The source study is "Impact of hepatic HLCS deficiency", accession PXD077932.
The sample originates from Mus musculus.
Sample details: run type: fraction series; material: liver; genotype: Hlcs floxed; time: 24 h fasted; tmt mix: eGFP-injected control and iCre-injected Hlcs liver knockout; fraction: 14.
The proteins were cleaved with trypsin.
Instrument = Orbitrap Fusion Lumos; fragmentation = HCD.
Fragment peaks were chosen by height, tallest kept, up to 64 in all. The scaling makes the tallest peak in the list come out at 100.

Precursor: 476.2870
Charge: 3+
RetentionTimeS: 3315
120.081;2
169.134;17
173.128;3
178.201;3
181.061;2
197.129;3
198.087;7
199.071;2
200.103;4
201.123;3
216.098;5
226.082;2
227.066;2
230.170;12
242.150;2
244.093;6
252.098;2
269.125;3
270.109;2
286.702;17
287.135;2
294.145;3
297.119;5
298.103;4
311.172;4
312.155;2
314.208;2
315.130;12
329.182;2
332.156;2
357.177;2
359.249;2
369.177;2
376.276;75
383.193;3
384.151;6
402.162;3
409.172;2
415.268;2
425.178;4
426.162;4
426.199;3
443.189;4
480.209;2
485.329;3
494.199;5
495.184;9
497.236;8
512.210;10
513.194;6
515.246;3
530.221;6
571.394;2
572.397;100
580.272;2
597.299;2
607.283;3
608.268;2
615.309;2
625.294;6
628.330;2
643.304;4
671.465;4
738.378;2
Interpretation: QDAQSLLVPVK[+229.1629] 99%
Mods: a TMT 6/10/11-plex tag on K11
Precursor mass error: -0.2 ppm
Cleavages seen: 8 of 10
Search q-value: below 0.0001
Organism: Mus musculus
Neutral mass: 1425.839 Da
Residues the ladder does not order: Q1-D2, P9-V10
Annotated peaks: 169.134 [internal-VP-CO] | 173.128 [internal-SL-CO] | 197.129 [internal-VP] | 200.103 [internal-AQ] | 201.123 [internal-SL] | 216.098 [a(2)] | 226.082 [b(2)-H2O] | 227.066 [b(2)-NH3] | 230.170 [whole tag] | 244.093 [b(2)] | 286.702 [y(3)^2+] | 287.135 [a(3)] | 297.119 [b(3)-H2O] | 298.103 [b(3)-NH3] | 311.172 [internal-QSL-H2O] | 314.208 [internal-SLL] | 315.130 [b(3)] | 329.182 [internal-QSL] | 359.249 [y(1)-NH3] | 376.276 [y(1)] | 402.162 [internal-DAQS] | 425.178 [b(4)-H2O] | 426.162 [b(4)-NH3] | 443.189 [b(4)] | 512.210 [b(5)-H2O] | 513.194 [b(5)-NH3] | 530.221 [b(5)] | 572.397 [y(3)] | 615.309 [a(6)] | 625.294 [b(6)-H2O] | 643.304 [b(6)] | 671.465 [y(4)] | 738.378 [b(7)-H2O]